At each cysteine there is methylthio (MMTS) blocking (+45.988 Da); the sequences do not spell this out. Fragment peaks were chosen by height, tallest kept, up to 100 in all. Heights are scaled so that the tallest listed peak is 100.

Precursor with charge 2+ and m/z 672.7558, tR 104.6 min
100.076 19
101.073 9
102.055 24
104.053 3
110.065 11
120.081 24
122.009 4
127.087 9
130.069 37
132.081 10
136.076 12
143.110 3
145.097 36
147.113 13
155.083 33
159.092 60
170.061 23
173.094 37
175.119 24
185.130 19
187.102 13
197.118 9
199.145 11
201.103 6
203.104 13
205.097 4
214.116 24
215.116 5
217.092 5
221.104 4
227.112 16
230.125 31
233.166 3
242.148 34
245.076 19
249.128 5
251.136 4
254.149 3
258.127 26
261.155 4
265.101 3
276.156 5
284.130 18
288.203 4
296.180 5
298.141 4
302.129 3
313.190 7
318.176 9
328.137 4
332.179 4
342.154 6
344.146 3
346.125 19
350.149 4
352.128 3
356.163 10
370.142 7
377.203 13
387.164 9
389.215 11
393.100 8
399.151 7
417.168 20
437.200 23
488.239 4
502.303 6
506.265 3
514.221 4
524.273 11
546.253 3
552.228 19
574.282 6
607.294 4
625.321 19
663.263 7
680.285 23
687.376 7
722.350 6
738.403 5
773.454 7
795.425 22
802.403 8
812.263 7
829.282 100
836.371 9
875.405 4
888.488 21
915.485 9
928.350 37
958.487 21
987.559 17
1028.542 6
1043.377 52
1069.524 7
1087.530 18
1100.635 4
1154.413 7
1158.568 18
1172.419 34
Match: ATEDVCQDCIR
Posterior probability: 0.99
Modifications: only the fixed ones; Theoretical neutral mass: 1343.4978 Da; Precursor error: -0.6 ppm; Matched intensity: 36%; Bond coverage: 9 of 10; Observed mass: 1343.497 Da; Order taken from the database: A1-T2
Interpreted peaks: 175.119 (y(1)); 288.203 (y(2)); 437.200 (y(3)); 552.228 (y(4)); 680.285 (y(5)); 829.282 (y(6)); 928.350 (y(7)); 1043.377 (y(8)); 1172.419 (y(9)); 173.094 (b(2)); 663.263 (y(5)-NH3); 812.263 (y(6)-NH3); 1154.413 (y(9)-H2O); 155.083 (b(2)-H2O); 399.151 (b(4)-H2O); 145.097 (a(2)); 344.146 (internal EDV); 346.125 (internal TED); 102.055 (immonium E)

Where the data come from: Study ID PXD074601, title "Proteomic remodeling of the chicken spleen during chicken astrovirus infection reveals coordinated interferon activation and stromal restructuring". Sample species: Gallus gallus. The sample: strain: specific-pathogen-free White Leghorn; material: spleen; time: 4 days post-infection. Cleaved with trypsin. Tandem mass spectra were obtained on Q Exactive.